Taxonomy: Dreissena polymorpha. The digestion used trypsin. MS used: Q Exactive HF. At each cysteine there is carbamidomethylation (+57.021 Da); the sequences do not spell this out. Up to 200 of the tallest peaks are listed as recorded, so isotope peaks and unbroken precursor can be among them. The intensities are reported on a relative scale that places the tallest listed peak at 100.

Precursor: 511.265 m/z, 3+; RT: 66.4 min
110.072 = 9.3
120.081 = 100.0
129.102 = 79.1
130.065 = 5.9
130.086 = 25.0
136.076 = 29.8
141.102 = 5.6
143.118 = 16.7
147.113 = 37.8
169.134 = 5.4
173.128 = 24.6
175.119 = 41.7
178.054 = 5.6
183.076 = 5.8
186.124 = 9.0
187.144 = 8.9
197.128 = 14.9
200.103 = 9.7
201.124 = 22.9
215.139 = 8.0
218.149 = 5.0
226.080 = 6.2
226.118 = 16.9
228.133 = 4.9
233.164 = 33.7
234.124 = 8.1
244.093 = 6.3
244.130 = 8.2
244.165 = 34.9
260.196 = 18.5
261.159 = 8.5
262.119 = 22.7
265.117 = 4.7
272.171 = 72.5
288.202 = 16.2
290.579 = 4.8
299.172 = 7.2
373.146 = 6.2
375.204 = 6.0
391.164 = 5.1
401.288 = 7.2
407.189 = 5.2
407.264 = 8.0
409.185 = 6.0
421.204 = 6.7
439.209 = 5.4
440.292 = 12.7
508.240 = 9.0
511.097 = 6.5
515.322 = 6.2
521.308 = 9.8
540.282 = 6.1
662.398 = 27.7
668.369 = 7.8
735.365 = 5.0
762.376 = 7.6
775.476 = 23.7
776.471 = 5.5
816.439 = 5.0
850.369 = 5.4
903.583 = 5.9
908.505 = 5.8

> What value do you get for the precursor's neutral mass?
In daltons, 1530.773, from (m/z − 1.00728) × 3.

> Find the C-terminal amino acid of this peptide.
It is lysine (K).

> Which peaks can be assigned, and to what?
m/z 147.113: y1 +K
m/z 260.196: y2 +I
m/z 407.264: y3 +F
m/z 521.308: y4 +N
m/z 261.159: y4 2+
m/z 668.369: y5 +F
m/z 244.130: b2 +DK
m/z 407.189: b3 +Y
m/z 508.240: b4 +T
m/z 735.365: b6 +IN
m/z 129.102: y1-H2O
m/z 130.086: y1-NH3
m/z 226.118: b2-H2O
m/z 375.204: internal NFI
m/z 409.185: internal FNF
m/z 120.081: Imm-F
m/z 136.076: Imm-Y

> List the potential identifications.
DKYTINEFNFIK (prob. 0.99)

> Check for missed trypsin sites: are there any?
Uncut after K2; total 1.

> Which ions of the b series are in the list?
b2, b3, b4 and b6.

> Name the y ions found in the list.
y1, y2, y3, y4 and y5.

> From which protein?
Protein kinase C (DPMN_093757, A0A9D4L651), residues 379 to 390.